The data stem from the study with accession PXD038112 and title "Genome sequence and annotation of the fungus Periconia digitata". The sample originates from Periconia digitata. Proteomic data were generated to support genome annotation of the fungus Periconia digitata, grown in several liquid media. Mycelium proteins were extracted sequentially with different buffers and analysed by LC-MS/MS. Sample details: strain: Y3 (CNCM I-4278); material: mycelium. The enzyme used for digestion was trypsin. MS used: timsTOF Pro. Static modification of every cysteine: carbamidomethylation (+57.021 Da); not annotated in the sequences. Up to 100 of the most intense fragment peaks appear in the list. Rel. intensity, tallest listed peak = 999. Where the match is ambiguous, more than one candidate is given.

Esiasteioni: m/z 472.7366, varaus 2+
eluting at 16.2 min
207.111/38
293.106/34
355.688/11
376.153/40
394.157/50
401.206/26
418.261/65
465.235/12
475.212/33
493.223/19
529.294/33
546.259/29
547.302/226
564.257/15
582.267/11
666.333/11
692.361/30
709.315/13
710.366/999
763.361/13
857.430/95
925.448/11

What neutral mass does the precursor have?
Using (m/z − 1.00728) × 2, the mass is 943.459 Da.

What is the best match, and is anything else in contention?
- SFYETVAK [confident, 99%]

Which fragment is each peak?
207.111	a2
355.688	y6^2
394.157	int YET
418.261	y4
493.223	int YETV
529.294	y5-H2O
547.302	y5
709.315	b6-H2O
710.366	y6
857.430	y7

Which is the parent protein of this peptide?
Flavodoxin-like domain-containing protein (PDIGIT_LOCUS4620, A0A9W4U8N4), residues 221 to 228.